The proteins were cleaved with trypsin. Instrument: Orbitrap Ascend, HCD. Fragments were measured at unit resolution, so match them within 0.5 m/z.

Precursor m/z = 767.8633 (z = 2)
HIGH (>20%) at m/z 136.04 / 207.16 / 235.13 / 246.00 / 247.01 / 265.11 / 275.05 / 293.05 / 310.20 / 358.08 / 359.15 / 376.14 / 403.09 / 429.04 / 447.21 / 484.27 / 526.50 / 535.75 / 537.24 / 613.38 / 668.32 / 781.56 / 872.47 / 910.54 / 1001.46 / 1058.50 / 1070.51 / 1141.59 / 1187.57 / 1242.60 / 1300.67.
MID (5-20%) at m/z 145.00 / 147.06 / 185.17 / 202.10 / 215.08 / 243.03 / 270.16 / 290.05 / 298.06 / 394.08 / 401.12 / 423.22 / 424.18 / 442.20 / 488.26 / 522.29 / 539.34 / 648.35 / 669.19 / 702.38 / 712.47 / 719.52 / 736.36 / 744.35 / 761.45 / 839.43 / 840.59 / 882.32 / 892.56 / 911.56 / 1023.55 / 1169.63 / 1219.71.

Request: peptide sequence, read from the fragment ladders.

A neutral mass of 1533.712 Da follows from the precursor at m/z 767.8633 with charge 2+.

The y series is read from the C-terminus and starts from water plus a proton (19.018):
y? 185.17: +166.15 = residues left unassigned
y? 484.27: +299.10 = a gap that could be L/I + W
y? 613.38: +129.11 = E
y? 712.47: +99.09 = V
y? 872.47: +160.00 = C(+57.02)
y? 1001.46: +128.99 = E
y? 1058.50: +57.04 = G
y? 1187.57: +129.07 = E
y? 1300.67: +113.10 = L/I
Intact peptide (MH+) less the final y ion: 234.05 = a gap that could be A + Y, or F + S, or H + P, or M(+15.99) + S

That gives [234.05 Da]LEGEC[Carbamidomethyl]VE[299.10 Da][166.15 Da]; these steps do not settle the rest. L = Leu or Ile.

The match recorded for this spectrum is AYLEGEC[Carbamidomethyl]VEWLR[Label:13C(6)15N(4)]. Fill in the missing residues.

234.05 Da is AY, whose residues add up to 234.100.
299.10 Da is WL, whose residues add up to 299.163.
166.15 Da is R[Label:13C(6)15N(4)], whose residues add up to 166.109.
The whole peptide comes to 1533.716 Da, against 1533.712 measured.

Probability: 99%
Peak identities: y8 = 1058.50, Imm-Y = 136.04, y9 = 1187.57, a2 = 207.16, b2 = 235.13, y10 = 1300.67, y6 = 872.47, y4 = 613.38, y3 = 484.27, y7 = 1001.46, y5 = 712.47, y1 = 185.17